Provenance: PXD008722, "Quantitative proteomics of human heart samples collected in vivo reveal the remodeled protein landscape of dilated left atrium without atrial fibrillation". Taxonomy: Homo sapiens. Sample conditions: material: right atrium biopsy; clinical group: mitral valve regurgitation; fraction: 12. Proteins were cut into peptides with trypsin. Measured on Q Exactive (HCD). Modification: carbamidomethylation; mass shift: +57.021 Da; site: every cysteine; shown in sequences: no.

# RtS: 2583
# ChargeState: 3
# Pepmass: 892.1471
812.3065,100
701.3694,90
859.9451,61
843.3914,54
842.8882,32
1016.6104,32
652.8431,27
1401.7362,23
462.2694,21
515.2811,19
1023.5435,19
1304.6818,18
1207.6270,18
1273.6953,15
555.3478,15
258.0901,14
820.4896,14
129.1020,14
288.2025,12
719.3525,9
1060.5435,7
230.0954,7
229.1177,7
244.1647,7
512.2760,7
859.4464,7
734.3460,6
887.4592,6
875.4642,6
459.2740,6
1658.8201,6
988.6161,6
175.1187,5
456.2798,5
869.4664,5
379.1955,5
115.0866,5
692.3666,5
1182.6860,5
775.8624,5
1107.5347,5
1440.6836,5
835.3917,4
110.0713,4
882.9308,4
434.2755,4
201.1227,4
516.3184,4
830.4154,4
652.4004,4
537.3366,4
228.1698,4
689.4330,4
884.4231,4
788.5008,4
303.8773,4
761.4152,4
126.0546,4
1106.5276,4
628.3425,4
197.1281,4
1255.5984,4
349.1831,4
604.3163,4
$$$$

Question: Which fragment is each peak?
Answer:
244.1647,y2 +PK
515.2811,y5 +PSS
869.4664,y9
1023.5435,y11 +PG
512.2760,y11++
1207.6270,y13 +PS
604.3163,y13++
1304.6818,y14 +P
652.8431,y14++
1401.7362,y15 +P
701.3694,y15++
1658.8201,y17 +PC
1060.5435,y22++
229.1177,b2 +VE
456.2798,b4 +VK
555.3478,b5 +V
652.4004,b6 +P
820.4896,b8 +PA
459.2740,b9++ +P
1016.6104,b10 +V
1273.6953,b12 +PC
129.1020,y1-H2O
692.3666,y15-H2O++
537.3366,b5-H2O
628.3425,b12-H2O++
201.1227,a2
988.6161,a10
197.1281,internal VP
228.1698,internal VK
230.0954,internal PC-CO
258.0901,internal PC
379.1955,internal PPPS
462.2694,internal PPAPV

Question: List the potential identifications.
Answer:
1. VEVKVPPAPVPCPPPSPGPSAVPSSPK, 99%

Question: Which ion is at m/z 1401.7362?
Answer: The peak at m/z 1401.7362 is y15: the last 15 residues (PPPSPGPSAVPSSPK), charge 1+.

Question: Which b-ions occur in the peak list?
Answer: b2, b4, b5, b6, b8, b9, b10 and b12.